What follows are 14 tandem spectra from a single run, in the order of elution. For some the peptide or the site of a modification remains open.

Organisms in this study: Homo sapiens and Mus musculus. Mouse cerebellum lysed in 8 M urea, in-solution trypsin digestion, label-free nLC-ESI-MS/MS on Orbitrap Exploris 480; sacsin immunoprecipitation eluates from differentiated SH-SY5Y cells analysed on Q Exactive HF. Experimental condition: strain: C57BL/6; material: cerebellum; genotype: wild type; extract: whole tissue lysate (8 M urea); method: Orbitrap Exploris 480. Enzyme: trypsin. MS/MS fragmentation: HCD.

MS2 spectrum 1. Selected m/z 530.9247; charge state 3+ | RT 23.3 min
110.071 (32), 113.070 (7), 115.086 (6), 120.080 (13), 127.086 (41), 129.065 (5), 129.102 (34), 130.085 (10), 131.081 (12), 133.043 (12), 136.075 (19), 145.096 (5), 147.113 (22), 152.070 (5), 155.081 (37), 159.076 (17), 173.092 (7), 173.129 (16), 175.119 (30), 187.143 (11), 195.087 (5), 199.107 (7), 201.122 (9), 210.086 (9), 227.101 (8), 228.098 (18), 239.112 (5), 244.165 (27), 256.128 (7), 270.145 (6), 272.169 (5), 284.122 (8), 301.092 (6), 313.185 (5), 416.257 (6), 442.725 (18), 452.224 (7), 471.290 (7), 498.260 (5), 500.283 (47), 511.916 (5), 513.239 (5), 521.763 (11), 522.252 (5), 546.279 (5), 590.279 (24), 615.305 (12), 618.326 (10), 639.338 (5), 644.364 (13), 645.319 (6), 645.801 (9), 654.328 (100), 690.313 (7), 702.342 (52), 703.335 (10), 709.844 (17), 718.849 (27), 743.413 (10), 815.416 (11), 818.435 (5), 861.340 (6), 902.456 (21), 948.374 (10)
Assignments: [(147.11, "y1+"), (654.33, "y10++"), (718.85, "y11++"), (511.92, "y12+++"), (155.08, "b2+"), (284.12, "b3+"), (129.10, "y1-H2O+"), (130.09, "y1-NH3+"), (645.32, "y10-H2O++"), (709.84, "y11-H2O++"), (127.09, "a2+"), (256.13, "a3+"), (136.08, "imm. Y")]
Sequences that fit: {"GPEPTRYGDWERK": "90%"}
Further peaks fit a co-eluting peptide: ASSLSDPVER (2+), giving b2+ 159.08, y1+ 175.12, y4+ 500.28, y5+ 615.31, y6+ 702.34, y8+ 902.46

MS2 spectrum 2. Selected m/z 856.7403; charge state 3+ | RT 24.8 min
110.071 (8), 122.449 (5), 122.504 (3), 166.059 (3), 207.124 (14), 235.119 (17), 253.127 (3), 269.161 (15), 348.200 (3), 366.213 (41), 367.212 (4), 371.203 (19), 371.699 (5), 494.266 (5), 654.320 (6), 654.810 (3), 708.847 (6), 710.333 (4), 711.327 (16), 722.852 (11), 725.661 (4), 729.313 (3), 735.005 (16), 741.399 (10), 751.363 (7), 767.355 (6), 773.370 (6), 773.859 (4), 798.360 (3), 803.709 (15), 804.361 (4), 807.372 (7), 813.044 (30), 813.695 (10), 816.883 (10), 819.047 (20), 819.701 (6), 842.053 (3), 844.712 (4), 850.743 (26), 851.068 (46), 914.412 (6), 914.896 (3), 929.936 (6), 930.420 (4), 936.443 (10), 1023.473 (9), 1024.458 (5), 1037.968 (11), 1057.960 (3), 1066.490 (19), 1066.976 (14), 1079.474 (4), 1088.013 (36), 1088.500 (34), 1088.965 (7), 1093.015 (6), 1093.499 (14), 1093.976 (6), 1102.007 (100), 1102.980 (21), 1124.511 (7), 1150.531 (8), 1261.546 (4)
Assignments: [(269.16, "y2+"), (366.21, "y3+"), (494.27, "y5+"), (936.44, "y9+"), (1023.47, "y10+"), (1124.51, "y11+"), (914.41, "y17++"), (819.05, "y22+++"), (741.40, "b6+"), (371.20, "b6++"), (654.32, "b11++"), (722.85, "b12++"), (773.37, "b13++"), (816.88, "b14++"), (929.94, "b16++"), (1037.97, "b18++"), (1066.49, "b19++"), (1102.01, "b20++"), (1150.53, "b21++"), (348.20, "y3-H2O+"), (1057.96, "b19-NH3++"), (1093.02, "b20-H2O++"), (1093.50, "b20-NH3++"), (850.74, "precursor-H2O+++"), (851.07, "precursor-NH3+++"), (207.12, "PH-CO internal"), (235.12, "PH internal"), (110.07, "imm. H")]
Sequences that fit: {"IRRAEDSYTSQHTSPESEGAPHL": "90%"}

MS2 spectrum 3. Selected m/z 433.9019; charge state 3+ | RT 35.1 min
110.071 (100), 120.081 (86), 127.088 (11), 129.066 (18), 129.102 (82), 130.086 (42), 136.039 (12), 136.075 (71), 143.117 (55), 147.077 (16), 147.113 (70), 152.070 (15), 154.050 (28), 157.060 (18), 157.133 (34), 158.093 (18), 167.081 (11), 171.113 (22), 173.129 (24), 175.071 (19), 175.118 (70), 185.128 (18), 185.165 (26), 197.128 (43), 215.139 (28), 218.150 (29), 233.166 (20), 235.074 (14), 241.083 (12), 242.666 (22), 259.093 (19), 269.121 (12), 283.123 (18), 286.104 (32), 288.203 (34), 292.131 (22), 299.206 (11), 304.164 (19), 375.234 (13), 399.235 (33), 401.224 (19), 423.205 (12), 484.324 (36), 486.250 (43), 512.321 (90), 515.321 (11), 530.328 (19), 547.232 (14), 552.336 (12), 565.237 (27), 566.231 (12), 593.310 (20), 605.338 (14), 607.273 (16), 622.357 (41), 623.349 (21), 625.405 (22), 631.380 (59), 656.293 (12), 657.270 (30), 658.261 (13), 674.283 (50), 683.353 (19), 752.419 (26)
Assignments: no ion series assigned
Sequences that fit: no peptide assigned

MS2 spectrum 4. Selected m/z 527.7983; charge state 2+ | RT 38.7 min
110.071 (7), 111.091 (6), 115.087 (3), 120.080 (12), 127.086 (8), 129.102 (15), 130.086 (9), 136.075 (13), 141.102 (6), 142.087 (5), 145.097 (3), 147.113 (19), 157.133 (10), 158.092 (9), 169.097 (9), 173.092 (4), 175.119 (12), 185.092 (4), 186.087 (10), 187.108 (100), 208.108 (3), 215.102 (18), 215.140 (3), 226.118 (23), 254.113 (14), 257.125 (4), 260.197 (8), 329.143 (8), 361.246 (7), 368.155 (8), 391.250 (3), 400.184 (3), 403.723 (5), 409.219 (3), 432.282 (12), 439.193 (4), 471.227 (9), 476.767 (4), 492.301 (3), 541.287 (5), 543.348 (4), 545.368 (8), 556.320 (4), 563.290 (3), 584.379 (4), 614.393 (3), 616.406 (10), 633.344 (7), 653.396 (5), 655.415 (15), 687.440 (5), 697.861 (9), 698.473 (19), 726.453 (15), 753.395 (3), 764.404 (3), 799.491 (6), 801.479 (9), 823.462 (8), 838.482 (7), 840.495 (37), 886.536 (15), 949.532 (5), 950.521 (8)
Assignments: no ion series assigned
Sequences that fit: no peptide assigned

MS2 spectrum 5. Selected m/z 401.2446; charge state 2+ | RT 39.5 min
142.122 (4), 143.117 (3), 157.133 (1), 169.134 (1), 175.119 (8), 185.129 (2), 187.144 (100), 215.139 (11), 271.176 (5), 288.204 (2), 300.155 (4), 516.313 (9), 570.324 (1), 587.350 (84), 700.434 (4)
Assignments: [(175.12, "y1+"), (288.20, "y2+"), (516.31, "y4+"), (587.35, "y5+"), (700.43, "y6+"), (215.14, "b2+"), (271.18, "y2-NH3+"), (570.32, "y5-NH3+"), (187.14, "a2+"), (157.13, "IA-CO internal"), (185.13, "IA internal"), (300.16, "IAD internal")]
Sequences that fit: {"TIADIIR": "85%"}

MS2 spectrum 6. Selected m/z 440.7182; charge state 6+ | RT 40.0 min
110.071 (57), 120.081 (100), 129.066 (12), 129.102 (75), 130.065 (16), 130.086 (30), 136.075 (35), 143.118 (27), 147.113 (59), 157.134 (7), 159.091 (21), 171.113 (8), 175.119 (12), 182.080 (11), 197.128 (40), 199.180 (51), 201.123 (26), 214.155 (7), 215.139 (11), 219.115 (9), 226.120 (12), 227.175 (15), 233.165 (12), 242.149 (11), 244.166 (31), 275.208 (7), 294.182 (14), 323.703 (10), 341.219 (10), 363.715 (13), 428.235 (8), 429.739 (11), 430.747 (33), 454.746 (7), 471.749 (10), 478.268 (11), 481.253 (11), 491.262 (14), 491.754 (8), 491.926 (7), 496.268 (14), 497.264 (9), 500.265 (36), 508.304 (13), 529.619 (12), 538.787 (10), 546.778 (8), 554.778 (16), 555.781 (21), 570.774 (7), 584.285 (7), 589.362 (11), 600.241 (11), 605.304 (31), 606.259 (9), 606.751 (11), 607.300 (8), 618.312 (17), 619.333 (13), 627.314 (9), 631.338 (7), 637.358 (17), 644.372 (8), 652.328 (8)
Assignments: [(147.11, "y1+"), (275.21, "y2+"), (589.36, "y5+"), (197.13, "y5+++"), (363.72, "y6++"), (428.24, "y7++"), (471.75, "y8++"), (500.27, "y9++"), (227.18, "b2+"), (627.31, "b10++"), (129.10, "y1-H2O+"), (130.09, "y1-NH3+"), (491.26, "y9-H2O++"), (491.75, "y9-NH3++"), (555.78, "y10-NH3++"), (584.29, "y11-NH3++"), (546.78, "b8-NH3++"), (618.31, "b10-H2O++"), (199.18, "a2+"), (201.12, "TV internal"), (214.16, "IQ-CO internal"), (242.15, "IQ internal"), (110.07, "imm. H"), (120.08, "imm. F"), (159.09, "imm. W")]
Sequences that fit: {"LIQFHFHWGSSDGQGSEHTVNKK": "90%"}

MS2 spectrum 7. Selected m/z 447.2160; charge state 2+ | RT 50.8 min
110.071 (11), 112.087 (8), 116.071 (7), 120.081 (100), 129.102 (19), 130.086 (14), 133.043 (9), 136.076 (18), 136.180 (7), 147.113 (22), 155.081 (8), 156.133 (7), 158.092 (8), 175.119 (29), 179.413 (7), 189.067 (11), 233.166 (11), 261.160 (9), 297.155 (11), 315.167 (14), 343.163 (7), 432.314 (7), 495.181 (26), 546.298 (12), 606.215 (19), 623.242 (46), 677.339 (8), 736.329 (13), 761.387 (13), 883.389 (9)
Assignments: no ion series assigned
Sequences that fit: unassigned

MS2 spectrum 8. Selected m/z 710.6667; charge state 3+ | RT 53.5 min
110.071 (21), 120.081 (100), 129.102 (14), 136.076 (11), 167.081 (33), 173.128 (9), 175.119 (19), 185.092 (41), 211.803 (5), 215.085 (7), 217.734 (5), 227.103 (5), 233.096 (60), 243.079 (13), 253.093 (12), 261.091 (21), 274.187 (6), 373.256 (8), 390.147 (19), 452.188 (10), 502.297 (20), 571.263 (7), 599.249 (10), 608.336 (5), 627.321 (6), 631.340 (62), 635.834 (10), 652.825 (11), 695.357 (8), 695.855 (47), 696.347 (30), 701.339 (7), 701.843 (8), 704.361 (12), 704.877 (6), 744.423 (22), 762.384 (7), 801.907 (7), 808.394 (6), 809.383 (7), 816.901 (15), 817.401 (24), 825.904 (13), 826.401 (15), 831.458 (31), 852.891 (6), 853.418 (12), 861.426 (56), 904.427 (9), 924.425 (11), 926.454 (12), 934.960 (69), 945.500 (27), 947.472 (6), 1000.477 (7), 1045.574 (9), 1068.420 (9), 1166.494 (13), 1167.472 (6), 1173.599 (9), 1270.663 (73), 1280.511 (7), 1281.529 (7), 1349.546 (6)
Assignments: no ion series assigned
Sequences that fit: unknown
A peptide near this m/z would explain some peaks: EMFAQDHPEVNSLEEVVR (3+), giving y1+ 175.12, b2+ 261.09, y2+ 274.19, y3+ 373.26, y4+ 502.30, y5+ 631.34, y6+ 744.42, y7+ 831.46, y8+ 945.50, y11+ 1270.66

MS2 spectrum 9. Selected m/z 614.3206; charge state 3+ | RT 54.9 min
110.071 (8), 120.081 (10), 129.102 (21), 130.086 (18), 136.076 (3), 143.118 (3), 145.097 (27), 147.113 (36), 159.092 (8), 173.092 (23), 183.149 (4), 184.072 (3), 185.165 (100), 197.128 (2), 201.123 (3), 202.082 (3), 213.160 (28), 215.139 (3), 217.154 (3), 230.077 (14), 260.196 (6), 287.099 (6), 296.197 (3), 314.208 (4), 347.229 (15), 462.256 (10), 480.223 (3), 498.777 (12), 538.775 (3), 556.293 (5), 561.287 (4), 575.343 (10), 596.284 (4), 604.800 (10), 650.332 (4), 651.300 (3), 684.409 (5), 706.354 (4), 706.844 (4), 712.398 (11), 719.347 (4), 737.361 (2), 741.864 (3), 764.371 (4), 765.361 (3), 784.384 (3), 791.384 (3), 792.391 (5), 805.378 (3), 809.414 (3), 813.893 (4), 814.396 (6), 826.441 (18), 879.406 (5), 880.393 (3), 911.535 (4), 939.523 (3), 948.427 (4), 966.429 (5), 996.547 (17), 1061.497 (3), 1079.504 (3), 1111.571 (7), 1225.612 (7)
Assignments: no ion series assigned
Sequences that fit: no reliable match

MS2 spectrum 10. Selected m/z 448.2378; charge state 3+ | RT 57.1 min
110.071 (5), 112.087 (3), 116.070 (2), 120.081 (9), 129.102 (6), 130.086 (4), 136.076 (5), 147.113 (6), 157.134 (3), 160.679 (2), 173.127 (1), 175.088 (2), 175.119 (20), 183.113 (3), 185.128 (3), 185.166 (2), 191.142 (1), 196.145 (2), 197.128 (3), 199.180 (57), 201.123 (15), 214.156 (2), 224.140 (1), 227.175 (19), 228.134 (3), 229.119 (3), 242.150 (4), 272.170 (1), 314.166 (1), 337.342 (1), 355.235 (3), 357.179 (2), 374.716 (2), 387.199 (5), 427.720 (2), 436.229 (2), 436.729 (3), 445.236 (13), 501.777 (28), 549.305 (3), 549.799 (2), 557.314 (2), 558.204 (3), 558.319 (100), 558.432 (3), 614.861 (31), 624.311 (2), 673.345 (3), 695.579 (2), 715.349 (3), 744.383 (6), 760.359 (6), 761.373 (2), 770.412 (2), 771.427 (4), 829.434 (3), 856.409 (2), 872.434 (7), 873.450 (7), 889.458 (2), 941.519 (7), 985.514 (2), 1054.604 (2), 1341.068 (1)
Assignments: no ion series assigned
Sequences that fit: none found

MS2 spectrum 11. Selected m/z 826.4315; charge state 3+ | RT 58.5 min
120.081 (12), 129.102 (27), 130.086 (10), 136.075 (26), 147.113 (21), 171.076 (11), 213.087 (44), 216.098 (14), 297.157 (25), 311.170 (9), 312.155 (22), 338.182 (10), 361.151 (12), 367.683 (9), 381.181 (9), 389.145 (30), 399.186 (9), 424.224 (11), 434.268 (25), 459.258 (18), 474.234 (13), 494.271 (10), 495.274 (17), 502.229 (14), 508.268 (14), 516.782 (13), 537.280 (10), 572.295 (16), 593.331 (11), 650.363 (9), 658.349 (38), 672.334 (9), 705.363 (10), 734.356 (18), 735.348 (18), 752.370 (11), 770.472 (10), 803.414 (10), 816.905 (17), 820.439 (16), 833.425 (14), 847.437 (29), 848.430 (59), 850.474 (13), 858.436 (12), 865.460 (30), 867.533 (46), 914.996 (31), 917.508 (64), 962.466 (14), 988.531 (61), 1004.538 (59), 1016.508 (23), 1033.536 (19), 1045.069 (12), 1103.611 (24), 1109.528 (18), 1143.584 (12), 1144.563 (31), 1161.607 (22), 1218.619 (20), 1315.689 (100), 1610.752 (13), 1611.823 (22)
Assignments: [(147.11, "y1+"), (770.47, "y7+"), (867.53, "y8+"), (434.27, "y8++"), (850.47, "y14++"), (915.00, "y15++"), (988.53, "y16++"), (1045.07, "y17++"), (389.15, "b3+"), (502.23, "b4+"), (1610.75, "b12+"), (129.10, "y1-H2O+"), (130.09, "y1-NH3+"), (361.15, "a3+"), (474.23, "a4+"), (424.22, "YLF internal"), (120.08, "imm. F"), (136.08, "imm. Y")]
Sequences that fit: {"[Gln->pyro-Glu]-QNYLFEQYREQKPPATQLLK": "90%"}
Further peaks fit a co-eluting peptide: QSLAQSHLPAQPDVSPNIFEAVK (3+), giving b2+ 216.10, y5+ 593.33, b7+ 752.37, y8+ 917.51, y9+ 1004.54, b10+ 1033.54, y10+ 1103.61, y12+ 1315.69, y15+ 1611.82

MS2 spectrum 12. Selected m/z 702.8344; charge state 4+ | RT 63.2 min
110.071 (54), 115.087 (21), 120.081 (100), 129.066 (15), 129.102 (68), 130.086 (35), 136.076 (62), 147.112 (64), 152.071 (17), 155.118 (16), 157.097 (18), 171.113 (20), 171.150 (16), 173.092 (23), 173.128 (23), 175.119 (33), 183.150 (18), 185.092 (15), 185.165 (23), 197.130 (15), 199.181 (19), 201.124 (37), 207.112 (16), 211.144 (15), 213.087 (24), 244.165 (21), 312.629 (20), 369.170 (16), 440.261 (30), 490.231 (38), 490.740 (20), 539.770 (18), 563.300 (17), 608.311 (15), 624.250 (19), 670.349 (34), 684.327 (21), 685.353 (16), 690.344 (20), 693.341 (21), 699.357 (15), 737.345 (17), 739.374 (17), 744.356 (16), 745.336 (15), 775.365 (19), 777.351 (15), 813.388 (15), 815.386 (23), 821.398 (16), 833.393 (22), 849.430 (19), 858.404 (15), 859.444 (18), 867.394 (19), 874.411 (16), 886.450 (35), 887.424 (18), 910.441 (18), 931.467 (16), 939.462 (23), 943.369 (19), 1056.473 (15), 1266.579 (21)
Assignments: no ion series assigned
Sequences that fit: unassigned

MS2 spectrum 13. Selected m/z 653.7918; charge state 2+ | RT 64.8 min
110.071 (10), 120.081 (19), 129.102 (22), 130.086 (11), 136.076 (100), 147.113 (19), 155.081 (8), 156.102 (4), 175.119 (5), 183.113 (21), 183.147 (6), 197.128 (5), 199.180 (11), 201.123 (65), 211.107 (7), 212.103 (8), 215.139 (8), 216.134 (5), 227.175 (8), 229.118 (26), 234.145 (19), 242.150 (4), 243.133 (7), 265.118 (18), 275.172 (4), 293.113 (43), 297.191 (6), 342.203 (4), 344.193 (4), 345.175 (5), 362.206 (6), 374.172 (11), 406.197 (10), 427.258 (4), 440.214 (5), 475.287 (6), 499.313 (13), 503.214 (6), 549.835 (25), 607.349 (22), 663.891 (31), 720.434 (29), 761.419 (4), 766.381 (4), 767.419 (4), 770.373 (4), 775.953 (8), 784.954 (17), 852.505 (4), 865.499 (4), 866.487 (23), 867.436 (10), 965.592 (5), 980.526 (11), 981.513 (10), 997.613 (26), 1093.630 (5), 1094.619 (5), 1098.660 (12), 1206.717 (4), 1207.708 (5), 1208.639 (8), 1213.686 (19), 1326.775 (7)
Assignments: no ion series assigned
Sequences that fit: not identified
A peptide near this m/z would explain some peaks: EVYELLDTPGRVLLQSK (3+), giving y1+ 147.11, b2+ 229.12, y2+ 234.15, y3+ 362.21, y4+ 475.29, y9+ 997.61, y10+ 1098.66, y11+ 1213.69, y12+ 1326.78

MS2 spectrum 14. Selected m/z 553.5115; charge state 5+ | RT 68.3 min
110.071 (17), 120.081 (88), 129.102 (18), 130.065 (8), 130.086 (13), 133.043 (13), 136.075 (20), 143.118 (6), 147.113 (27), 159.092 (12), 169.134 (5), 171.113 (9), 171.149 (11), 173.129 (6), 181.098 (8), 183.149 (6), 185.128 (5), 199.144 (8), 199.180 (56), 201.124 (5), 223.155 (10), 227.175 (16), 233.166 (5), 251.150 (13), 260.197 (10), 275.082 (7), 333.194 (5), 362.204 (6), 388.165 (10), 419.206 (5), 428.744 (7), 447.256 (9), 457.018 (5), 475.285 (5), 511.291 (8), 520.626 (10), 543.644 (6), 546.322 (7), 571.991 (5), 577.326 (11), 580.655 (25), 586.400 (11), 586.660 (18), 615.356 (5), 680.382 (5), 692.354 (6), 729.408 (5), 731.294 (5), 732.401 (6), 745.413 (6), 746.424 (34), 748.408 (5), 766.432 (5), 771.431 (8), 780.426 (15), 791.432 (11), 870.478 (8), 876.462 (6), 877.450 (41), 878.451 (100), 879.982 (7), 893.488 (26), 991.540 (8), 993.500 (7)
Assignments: [(147.11, "y1+"), (260.20, "y2+"), (586.40, "y5+"), (746.42, "y6+"), (893.49, "y7+"), (447.26, "y7++"), (251.15, "b2+"), (680.38, "b12++"), (780.43, "b14++"), (520.63, "b14+++"), (586.66, "b16+++"), (129.10, "y1-H2O+"), (130.09, "y1-NH3+"), (876.46, "y7-NH3+"), (771.43, "b14-H2O++"), (870.48, "b16-H2O++"), (223.16, "a2+"), (388.17, "C[Carbamidomethyl]NI internal"), (110.07, "imm. H"), (120.08, "imm. F"), (133.04, "imm. C(cam)")]
Sequences that fit: {"HISLRNEGNKPLSLPTIFC[Carbamidomethyl]NIVLK": "90%"}